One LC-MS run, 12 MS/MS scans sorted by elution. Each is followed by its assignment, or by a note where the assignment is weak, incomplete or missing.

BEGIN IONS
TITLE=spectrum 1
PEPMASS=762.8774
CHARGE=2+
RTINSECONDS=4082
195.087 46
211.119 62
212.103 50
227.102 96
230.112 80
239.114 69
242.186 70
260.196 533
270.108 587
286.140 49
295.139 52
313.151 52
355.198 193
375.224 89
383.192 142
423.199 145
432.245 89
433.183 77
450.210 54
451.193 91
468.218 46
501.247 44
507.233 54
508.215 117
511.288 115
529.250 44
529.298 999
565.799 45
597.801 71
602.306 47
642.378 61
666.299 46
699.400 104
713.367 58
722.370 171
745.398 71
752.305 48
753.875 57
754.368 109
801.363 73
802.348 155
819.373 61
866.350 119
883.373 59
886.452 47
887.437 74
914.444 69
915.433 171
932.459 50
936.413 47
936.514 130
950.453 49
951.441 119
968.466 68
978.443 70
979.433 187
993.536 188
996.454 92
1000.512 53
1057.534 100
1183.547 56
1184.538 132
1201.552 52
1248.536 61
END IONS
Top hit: QTTHGPM(+15.99)NIPGDLK
Posterior probability: 95%
Modifications: oxidation on M7 | Calculated monoisotopic mass: 1523.7402 Da | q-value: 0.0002
Fragment assignments: 260.196 [y2], 375.224 [y3], 432.245 [y4], 529.298 [y5], 642.378 [y6], 1000.512 [y9], 1057.534 [y10], 597.801 [y11++], 230.112 [b2], 468.218 [b4], 883.373 [b8], 996.454 [b9], 242.186 [y2-H2O], 511.288 [y5-H2O], 936.514 [y9-CH4SO], 993.536 [y10-CH4SO], 565.799 [y11-CH4SO++], 212.103 [b2-H2O], 313.151 [b3-H2O], 450.210 [b4-H2O], 451.193 [b4-NH3], 507.233 [b5-H2O], 508.215 [b5-NH3], 752.305 [b7-NH3], 819.373 [b8-CH4SO], 866.350 [b8-NH3], 433.183 [b8-H2O++], 932.459 [b9-CH4SO], 978.443 [b9-H2O], 979.433 [b9-NH3], 1201.552 [b12-CH4SO], 1248.536 [b12-NH3], 968.466 [a9], 753.875 [prec-H2O++], 754.368 [prec-NH3++], 195.087 [internal HG], 211.119 [internal TH-CO], 239.114 [internal TH], 270.108 [internal PGD], 286.140 [internal GDL], 383.192 [internal IPGD]

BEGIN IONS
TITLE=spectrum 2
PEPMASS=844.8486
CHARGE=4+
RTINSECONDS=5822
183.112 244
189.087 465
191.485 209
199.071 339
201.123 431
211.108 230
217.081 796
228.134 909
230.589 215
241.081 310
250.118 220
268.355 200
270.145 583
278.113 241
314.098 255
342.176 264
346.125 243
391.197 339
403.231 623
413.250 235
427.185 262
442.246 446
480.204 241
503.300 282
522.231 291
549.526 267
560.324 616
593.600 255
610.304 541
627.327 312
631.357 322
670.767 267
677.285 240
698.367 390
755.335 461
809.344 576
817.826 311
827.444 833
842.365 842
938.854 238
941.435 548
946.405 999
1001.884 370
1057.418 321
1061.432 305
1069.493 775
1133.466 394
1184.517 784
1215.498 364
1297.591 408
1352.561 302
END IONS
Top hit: SSLSEESVEDSINSNYSMHM(+15.99)ADHGTETMDR isolated at M+1
Posterior probability: 30%
Competing matches: SSLSEESVEDSINSNYSM(+15.99)HMADHGTETMDR isolated at M+1 [25%]
Too few site-determining ions to place the modification firmly.
Fragment assignments for the leading candidate: 522.231 [y4], 809.344 [y7], 946.405 [y8], 1061.432 [y9], 817.826 [y14++], 1215.498 [b22++], 1352.561 [y12-CH4SO], 270.145 [b3-H2O]

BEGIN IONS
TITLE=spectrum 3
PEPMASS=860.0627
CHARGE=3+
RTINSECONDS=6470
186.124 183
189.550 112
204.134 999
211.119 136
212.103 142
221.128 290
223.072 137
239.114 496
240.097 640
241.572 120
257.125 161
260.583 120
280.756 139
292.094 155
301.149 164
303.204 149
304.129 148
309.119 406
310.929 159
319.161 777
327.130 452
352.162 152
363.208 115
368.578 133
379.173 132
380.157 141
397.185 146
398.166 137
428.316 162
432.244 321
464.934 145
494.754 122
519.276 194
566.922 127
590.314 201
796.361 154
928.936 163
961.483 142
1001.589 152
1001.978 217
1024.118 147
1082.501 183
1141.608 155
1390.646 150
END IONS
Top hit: QQSAGSYSEMTQYREEIASLN(+0.98)GK
Posterior probability: 90%
Modifications: deamidation on N21 | Calculated monoisotopic mass: 2577.1653 Da | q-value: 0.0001
Fragment assignments: 204.134 [y2], 319.161 [y3], 432.244 [y4], 519.276 [y5], 590.314 [y6], 961.483 [y9], 928.936 [y16++], 1082.501 [y19++], 257.125 [b2], 186.124 [y2-H2O], 301.149 [y3-H2O], 239.114 [b2-H2O], 240.097 [b2-NH3], 327.130 [b3-NH3], 397.185 [b4-H2O], 398.166 [b4-NH3]

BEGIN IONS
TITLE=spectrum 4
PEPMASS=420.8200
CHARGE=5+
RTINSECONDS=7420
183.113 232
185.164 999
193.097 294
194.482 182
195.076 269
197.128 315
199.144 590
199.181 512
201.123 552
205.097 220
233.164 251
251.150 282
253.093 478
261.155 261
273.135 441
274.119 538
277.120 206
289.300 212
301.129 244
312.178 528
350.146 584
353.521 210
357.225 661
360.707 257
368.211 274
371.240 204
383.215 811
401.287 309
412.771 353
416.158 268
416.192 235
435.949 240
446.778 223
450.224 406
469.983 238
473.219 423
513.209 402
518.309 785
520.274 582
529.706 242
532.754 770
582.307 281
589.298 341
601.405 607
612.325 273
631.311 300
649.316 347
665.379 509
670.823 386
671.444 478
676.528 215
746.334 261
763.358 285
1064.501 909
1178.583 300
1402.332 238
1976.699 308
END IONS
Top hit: VVVLPDHYIFT(-18.01)ANEHAHR
Posterior probability: 85%
Modifications: dehydration on T11 | Calculated monoisotopic mass: 2099.0701 Da | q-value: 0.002
Fragment assignments: 312.178 [y2], 383.215 [y3], 520.274 [y4], 649.316 [y5], 763.358 [y6], 1064.501 [y9], 532.754 [y9++], 589.298 [y10++], 670.823 [y11++], 199.144 [b2], 631.311 [y5-H2O], 746.334 [y6-NH3], 350.146 [internal PDH], 416.158 [internal DHY], 416.192 [internal FT(-18.01)AN], 513.209 [internal PDHY]

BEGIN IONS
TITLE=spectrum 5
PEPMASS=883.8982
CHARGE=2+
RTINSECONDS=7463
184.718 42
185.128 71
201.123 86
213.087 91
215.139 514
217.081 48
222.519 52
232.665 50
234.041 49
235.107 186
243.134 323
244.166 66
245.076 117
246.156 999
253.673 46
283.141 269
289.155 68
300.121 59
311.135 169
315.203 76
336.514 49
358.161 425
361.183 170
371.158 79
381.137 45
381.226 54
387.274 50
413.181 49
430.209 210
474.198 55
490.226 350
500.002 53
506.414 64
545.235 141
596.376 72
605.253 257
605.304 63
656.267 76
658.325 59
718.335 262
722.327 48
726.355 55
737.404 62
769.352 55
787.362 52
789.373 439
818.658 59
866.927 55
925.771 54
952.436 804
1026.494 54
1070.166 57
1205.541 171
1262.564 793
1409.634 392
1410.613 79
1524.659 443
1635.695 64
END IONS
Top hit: LEDFGN(-17.03)GVYALDEDAR
Posterior probability: 70%
Fragment assignments: 246.156 [y2], 361.183 [y3], 490.226 [y4], 605.253 [y5], 718.335 [y6], 789.373 [y7], 952.436 [y8], 1205.541 [y11], 1262.564 [y12], 1409.634 [y13], 1524.659 [y14], 243.134 [b2], 358.161 [b3], 1635.695 [y15-H2O], 215.139 [a2], 185.128 [internal AL], 217.081 [internal ED-CO], 235.107 [internal YA], 245.076 [internal ED], 311.135 [internal GN(-17.03)GV]

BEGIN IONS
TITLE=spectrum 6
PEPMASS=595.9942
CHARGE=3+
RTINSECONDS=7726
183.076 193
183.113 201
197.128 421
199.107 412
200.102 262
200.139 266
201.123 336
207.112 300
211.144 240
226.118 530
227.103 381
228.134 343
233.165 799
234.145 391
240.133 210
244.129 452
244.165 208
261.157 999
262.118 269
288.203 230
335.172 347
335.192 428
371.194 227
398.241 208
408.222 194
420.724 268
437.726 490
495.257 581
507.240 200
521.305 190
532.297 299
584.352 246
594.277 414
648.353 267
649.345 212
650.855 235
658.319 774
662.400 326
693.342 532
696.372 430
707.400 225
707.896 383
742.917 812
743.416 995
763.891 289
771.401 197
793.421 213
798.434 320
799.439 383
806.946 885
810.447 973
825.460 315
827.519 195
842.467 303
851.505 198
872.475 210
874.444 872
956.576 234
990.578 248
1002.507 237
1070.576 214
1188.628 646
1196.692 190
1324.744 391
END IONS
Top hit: TAQAIRPLYLYSFNK isolated at M+1
Posterior probability: 99%
Modifications: none | Calculated monoisotopic mass: 1783.9621 Da | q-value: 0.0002
Fragment assignments: 261.157 [y2], 408.222 [y3], 495.257 [y4], 658.319 [y5], 771.401 [y6], 650.855 [y10++], 707.400 [y11++], 742.917 [y12++], 806.946 [y13++], 842.467 [y14++], 851.505 [b8], 244.129 [y2-NH3], 798.434 [y13-NH3++], 707.896 [y11++ isotope], 743.416 [y12++ isotope]

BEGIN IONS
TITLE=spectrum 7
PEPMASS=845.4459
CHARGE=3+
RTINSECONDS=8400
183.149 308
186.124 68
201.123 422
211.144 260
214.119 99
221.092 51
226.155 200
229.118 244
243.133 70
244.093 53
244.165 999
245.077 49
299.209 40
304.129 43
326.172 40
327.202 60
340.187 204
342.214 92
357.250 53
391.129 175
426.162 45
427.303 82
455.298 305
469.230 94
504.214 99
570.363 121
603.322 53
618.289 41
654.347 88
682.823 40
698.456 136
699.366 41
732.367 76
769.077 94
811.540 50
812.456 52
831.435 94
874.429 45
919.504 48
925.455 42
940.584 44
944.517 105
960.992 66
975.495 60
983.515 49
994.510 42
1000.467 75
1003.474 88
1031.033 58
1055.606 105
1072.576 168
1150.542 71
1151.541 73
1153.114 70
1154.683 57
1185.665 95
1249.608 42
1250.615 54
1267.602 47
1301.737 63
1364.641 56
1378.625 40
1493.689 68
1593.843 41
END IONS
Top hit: VEPLEEGKGYEFVDEIKGGVIPK isolated at M+2
Posterior probability: 99%
Modifications: none | Calculated monoisotopic mass: 2531.3159 Da | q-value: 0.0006
Fragment assignments: 244.165 [y2], 357.250 [y3], 570.363 [y6], 698.456 [y7], 811.540 [y8], 940.584 [y9], 1055.606 [y10], 1154.683 [y11], 1301.737 [y12], 1593.843 [y14], 229.118 [b2], 326.172 [b3], 226.155 [y2-H2O], 201.123 [a2], 214.119 [internal GGV], 299.209 [internal IKG], 327.202 [internal GGVI], 340.187 [internal EPL], 342.214 [internal KGGV], 469.230 [internal EPLE], 654.347 [internal PLEEGK]

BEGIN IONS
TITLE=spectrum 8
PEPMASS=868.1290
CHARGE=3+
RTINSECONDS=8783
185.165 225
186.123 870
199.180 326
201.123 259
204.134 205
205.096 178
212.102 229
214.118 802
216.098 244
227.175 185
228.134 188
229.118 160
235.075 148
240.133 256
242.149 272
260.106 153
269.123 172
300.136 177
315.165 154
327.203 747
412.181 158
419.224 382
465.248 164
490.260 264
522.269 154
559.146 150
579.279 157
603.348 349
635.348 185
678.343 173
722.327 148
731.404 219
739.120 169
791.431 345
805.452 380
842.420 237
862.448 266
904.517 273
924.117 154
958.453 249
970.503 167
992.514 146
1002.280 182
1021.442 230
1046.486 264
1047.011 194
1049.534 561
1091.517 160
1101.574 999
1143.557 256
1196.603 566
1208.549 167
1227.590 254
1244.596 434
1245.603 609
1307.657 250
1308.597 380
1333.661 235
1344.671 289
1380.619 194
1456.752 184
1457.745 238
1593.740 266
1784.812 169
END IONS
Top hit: STKFDVIIIGGGPGGTPAAMQLASQGK isolated at M+1
Posterior probability: 90%
Modifications: none | Calculated monoisotopic mass: 2600.3632 Da | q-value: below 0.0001
Fragment assignments: 204.134 [y2], 419.224 [y4], 490.260 [y5], 603.348 [y6], 731.404 [y7], 862.448 [y8], 1101.574 [y11], 579.279 [b5], 678.343 [b6], 791.431 [b7], 904.517 [b8], 186.123 [y2-H2O], 315.165 [y3-NH3], 212.102 [internal GGP], 216.098 [internal GGT], 228.134 [internal IGG], 240.133 [internal PAA], 269.123 [internal GGGP]

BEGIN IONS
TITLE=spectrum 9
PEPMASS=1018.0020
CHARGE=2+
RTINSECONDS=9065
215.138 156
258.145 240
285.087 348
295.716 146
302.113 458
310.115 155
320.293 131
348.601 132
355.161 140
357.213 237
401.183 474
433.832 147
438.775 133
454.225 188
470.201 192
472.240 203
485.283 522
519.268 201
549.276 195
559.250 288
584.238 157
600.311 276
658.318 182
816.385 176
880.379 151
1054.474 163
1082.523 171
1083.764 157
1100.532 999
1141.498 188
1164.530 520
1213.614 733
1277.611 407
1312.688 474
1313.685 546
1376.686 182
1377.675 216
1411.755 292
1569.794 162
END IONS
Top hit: WDVSAVVIGQVTDDNM(+15.99)LR isolated at M+1
Posterior probability: 90%
Modifications: oxidation on M16 | Calculated monoisotopic mass: 2032.9888 Da | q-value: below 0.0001
Fragment assignments: 549.276 [y4], 880.379 [y7], 1164.530 [y10], 1277.611 [y11], 1376.686 [y12], 302.113 [b2], 401.183 [b3], 559.250 [b5], 658.318 [b6], 485.283 [y4-CH4SO], 600.311 [y5-CH4SO], 816.385 [y7-CH4SO], 1100.532 [y10-CH4SO], 1213.614 [y11-CH4SO], 1312.688 [y12-CH4SO], 1411.755 [y13-CH4SO], 470.201 [b4-H2O], 258.145 [internal VSA], 357.213 [internal VSAV], 1313.685 [y12-CH4SO isotope]

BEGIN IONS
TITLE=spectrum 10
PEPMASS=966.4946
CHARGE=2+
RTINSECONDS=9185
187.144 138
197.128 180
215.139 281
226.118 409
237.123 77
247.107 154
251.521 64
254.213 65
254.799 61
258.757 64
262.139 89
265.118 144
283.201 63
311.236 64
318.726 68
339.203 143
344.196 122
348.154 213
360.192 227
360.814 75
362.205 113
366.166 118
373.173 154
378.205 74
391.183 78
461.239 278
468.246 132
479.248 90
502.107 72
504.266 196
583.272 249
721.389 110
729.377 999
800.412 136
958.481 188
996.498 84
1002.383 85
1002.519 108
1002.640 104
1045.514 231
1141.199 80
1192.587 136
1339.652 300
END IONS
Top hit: LTYTLFFSGTAPQIEDK isolated at M+1
Posterior probability: 99%
Modifications: none | Calculated monoisotopic mass: 1929.9724 Da | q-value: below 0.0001
Fragment assignments: 262.139 [y2], 391.183 [y3], 504.266 [y4], 729.377 [y6], 800.412 [y7], 958.481 [y9], 1045.514 [y10], 1192.587 [y11], 1339.652 [y12], 215.139 [b2], 378.205 [b3], 479.248 [b4], 373.173 [y3-H2O], 197.128 [b2-H2O], 360.192 [b3-H2O], 461.239 [b4-H2O], 721.389 [b6-H2O], 187.144 [a2], 226.118 [internal PQ], 237.123 [internal TY-CO], 247.107 [internal TY-H2O], 265.118 [internal TY], 339.203 [internal PQI], 344.196 [internal TLF-H2O], 348.154 [internal TYT-H2O], 362.205 [internal TLF], 366.166 [internal TYT], 468.246 [internal PQIE], 583.272 [internal PQIED]

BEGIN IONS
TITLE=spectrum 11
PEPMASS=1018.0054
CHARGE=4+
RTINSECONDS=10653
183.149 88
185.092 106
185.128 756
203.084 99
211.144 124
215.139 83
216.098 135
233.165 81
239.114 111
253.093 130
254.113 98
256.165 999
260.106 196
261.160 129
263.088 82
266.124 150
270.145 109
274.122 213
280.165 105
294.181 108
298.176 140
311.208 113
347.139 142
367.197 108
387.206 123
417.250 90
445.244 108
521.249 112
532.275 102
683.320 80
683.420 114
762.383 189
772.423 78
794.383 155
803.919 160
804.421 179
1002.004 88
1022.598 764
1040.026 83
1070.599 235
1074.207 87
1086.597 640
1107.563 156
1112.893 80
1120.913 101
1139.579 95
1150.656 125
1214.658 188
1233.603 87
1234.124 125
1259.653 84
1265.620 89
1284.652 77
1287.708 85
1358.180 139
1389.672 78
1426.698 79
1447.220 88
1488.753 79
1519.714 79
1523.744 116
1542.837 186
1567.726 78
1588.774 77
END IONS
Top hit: IAAMMQSPSIFIFTHDSIGLGEDGPTHQPIEQLAM(+15.99)LR isolated at M+1
Posterior probability: 85%
Modifications: oxidation on M35 | Calculated monoisotopic mass: 4066.9955 Da | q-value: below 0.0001
Fragment assignments: 1086.597 [y9], 1214.658 [y10], 803.919 [y14++], 1139.579 [y21++], 1265.620 [y23++], 1389.672 [y25++], 185.128 [b2], 256.165 [b3], 387.206 [b4], 683.420 [y6-CH4SO], 1022.598 [y9-CH4SO], 1150.656 [y10-CH4SO], 1287.708 [y11-CH4SO], 1542.837 [y14-CH4SO], 1002.004 [y18-H2O++], 274.122 [internal AAM], 280.165 [internal PSI-H2O], 298.176 [internal PSI], 347.139 [internal MQS], 445.244 [internal PSIF], 804.421 [y14++ isotope]

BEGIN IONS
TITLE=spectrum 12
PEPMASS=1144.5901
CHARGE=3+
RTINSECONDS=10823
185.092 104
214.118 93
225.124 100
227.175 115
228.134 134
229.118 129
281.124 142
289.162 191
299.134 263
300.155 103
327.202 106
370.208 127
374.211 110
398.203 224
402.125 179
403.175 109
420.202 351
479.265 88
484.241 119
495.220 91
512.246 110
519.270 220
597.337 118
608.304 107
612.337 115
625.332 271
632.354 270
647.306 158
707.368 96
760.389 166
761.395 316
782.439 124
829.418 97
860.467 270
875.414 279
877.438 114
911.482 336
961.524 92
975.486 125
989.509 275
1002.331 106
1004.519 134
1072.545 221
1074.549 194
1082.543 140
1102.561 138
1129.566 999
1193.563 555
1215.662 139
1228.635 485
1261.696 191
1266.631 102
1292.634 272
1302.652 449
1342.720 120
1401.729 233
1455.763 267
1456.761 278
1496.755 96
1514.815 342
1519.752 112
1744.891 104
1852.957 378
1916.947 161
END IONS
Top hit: DAIKPSGLEYLDVLPSNVNLVGM(+15.99)EVELVNMR isolated at M+1
Posterior probability: 95%
Modifications: oxidation on M23 | Calculated monoisotopic mass: 3429.7524 Da | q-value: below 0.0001
Fragment assignments: 420.202 [y3], 519.270 [y4], 632.354 [y5], 761.395 [y6], 860.467 [y7], 989.509 [y8], 1193.563 [y10], 1292.634 [y11], 1519.752 [y13], 760.389 [y13++], 1916.947 [y17], 300.155 [b3], 612.337 [b6], 782.439 [b8], 911.482 [b9], 1074.549 [b10], 1302.652 [b12], 1401.729 [b13], 1514.815 [b14], 1456.761 [b27++], 403.175 [y3-NH3], 1072.545 [y9-CH4SO], 1129.566 [y10-CH4SO], 1228.635 [y11-CH4SO], 1455.763 [y13-CH4SO], 1852.957 [y17-CH4SO], 1004.519 [b19-H2O++], 185.092 [internal PS], 214.118 [internal NV], 228.134 [internal NL], 229.118 [internal LD], 281.124 [internal PSN-H2O], 299.134 [internal PSN], 327.202 [internal VNL], 370.208 [internal KPSG], 398.203 [internal PSNV], 484.241 [internal PSGLE], 512.246 [internal PSNVN], 625.332 [internal PSNVNL], 647.306 [internal PSGLEY]

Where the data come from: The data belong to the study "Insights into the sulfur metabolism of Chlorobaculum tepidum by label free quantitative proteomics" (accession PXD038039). The sample derives from Chlorobaculum tepidum TLS. Enzymatic digestion was performed using trypsin. Acquired with HCD fragmentation.